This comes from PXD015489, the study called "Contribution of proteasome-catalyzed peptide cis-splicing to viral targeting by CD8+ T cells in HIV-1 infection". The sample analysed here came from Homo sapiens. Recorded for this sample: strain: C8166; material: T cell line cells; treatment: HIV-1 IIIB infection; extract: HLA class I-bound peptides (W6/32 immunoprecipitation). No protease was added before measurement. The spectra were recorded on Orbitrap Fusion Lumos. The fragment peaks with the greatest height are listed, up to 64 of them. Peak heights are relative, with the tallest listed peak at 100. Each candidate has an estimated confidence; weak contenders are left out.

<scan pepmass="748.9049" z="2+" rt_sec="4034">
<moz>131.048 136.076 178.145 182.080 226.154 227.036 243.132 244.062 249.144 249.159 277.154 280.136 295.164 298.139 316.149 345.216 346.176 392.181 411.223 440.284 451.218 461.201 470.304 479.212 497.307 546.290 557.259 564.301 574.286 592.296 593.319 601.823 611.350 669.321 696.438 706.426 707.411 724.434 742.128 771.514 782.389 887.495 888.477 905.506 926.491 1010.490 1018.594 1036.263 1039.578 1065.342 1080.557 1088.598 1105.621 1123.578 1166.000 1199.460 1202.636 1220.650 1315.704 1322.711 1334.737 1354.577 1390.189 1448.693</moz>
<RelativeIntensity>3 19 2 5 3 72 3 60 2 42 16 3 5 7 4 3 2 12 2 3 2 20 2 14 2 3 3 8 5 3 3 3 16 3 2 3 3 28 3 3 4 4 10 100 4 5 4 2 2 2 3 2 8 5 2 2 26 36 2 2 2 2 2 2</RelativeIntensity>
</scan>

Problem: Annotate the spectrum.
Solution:
- immonium Y, 136.08
- y1, 182.08
- int PK, 226.15
- a2, 249.16
- b2, 277.15
- y2, 295.16
- int IDS-H2O, 298.14
- int IDS, 316.15
- b3, 392.18
- int IPKT, 440.28
- a4, 451.22
- b4-H2O, 461.20
- b4, 479.21
- int PKTLG, 497.31
- a5, 564.30
- b5-H2O, 574.29
- b5, 592.30
- b11++, 601.82
- int PKTLGN, 611.35
- y8-H2O, 887.50
- y8-NH3, 888.48
- y8, 905.51
- y9, 1018.59
- b10, 1088.60
- y10, 1105.62
- b11, 1202.64
- y11, 1220.65

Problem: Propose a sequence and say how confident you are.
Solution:
#1 YIDSIPKTLGNLY (0.98)

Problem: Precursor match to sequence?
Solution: Calculation gives m/z 748.9034, hence an error of +2.0 ppm.

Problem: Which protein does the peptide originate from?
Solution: Treslin (TICRR, Q7Z2Z1), residues 777 to 789.